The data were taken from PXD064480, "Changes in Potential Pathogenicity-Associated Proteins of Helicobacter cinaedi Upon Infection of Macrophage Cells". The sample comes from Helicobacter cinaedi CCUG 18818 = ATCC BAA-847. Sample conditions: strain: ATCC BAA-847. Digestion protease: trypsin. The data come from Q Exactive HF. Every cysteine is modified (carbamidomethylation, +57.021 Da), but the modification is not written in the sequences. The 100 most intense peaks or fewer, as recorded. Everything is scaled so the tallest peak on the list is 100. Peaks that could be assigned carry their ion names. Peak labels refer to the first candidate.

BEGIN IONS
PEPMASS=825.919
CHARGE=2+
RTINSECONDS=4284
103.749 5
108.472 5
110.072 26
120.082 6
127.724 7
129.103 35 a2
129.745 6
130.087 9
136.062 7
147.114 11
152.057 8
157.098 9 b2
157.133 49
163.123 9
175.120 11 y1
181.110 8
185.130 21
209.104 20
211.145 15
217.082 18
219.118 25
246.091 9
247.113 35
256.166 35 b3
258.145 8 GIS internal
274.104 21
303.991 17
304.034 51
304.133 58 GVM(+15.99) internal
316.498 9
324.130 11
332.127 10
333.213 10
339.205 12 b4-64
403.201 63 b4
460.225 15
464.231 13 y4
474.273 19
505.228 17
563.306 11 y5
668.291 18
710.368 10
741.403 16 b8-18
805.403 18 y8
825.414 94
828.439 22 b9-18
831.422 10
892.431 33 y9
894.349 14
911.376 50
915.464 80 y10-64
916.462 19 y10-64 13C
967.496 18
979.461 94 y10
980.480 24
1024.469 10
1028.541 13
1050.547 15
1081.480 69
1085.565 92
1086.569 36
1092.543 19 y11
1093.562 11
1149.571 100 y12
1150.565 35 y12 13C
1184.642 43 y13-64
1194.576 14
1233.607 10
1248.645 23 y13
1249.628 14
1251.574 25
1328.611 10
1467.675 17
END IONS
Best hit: VGVM(+15.99)VGISSGANVAM(+15.99)AR
Confidence: 99%
Molecular formula: C67H119N21O23S2
Theoretical neutral mass: 1649.8229 Da
Cleavages seen: 11 of 16
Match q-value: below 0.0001
Protein match: Cysteine synthase (cysK_2, A0AAI8QFI1)
Protein positions: 254-270
Taxon: Helicobacter cinaedi
Looks chimeric with: AISEGLGINEYNDEK (2+, m/z 826.39): y1 147.114 | b2 185.130 | y4 505.228 | y5 668.291 | y7 911.376 | y9 1081.480